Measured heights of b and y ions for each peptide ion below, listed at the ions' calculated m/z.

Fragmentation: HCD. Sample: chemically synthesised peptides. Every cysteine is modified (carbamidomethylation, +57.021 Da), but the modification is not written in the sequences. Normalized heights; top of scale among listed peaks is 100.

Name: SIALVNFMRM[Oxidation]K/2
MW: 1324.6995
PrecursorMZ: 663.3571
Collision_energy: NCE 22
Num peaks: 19
147.113 8 y1+
201.123 35 b2+
272.160 72 b3+
294.148 10 y2+
385.245 45 b4+
450.249 11 y3+
471.238 13 y7++
484.313 24 b5+
527.780 37 y8++
563.299 100 y9++
581.290 16 y4+
619.841 6 y10++
728.358 17 y5+
842.401 66 y6+
941.470 48 y7+
1032.566 12 b9+
1054.554 12 y8+
1125.591 22 y9+
1179.601 7 b10+

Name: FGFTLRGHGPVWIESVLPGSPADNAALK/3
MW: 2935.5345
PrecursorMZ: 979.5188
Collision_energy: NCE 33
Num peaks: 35
147.113 8 y1+
205.097 2 b2+
260.197 8 y2+
331.234 2 y3+
402.271 3 y4+
487.254 14 b9++
516.314 16 y5+
520.772 14 y11++
535.780 10 b10++
577.314 6 y12++
585.314 57 b11++
631.341 6 y6+
678.354 59 b12++
722.398 4 b6+
734.886 38 y15++
734.896 38 b13++
779.420 3 b7+
799.417 62 b14++
799.431 62 y8+
842.933 32 b15++
884.467 7 y17++
886.463 10 y9+
892.468 13 b16++
916.479 24 b8+
943.484 17 y10+
949.010 8 b17++
973.500 16 b9+
1040.537 100 y11+
1153.608 22 b22++
1153.621 22 y12+
1169.621 18 b11+
1339.722 8 y14+
1355.701 7 b12+
1468.764 6 y15+
1468.785 6 b13+

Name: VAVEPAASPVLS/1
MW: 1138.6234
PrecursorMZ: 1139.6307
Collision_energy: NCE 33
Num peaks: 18
171.113 51 b2+
219.134 23 y2+
270.181 44 b3+
318.202 4 y3+
399.224 36 b4+
415.255 100 y4+
496.277 10 b5+
502.287 26 y5+
567.314 14 b6+
573.324 2 y6+
638.351 16 b7+
644.361 1 y7+
725.383 18 b8+
741.414 44 y8+
822.436 4 b9+
870.457 2 y9+
921.504 3 b10+
1034.588 1 b11+

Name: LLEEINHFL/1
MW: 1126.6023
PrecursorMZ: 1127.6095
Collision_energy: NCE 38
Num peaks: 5
227.175 100 b2+
279.170 28 y2+
356.218 54 b3+
416.229 29 y3+
485.261 58 b4+

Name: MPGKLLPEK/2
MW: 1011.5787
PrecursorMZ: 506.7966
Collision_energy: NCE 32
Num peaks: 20
147.113 26 y1+
229.101 4 b2+
276.155 2 y2+
286.122 2 b3+
364.239 2 y6++
369.223 1 b7++
373.208 43 y3+
392.750 5 y7++
414.217 4 b4+
433.744 3 b8++
441.276 100 y8++
486.292 10 y4+
527.301 4 b5+
599.376 10 y5+
640.385 8 b6+
727.471 4 y6+
737.438 1 b7+
784.493 23 y7+
866.480 7 b8+
881.545 32 y8+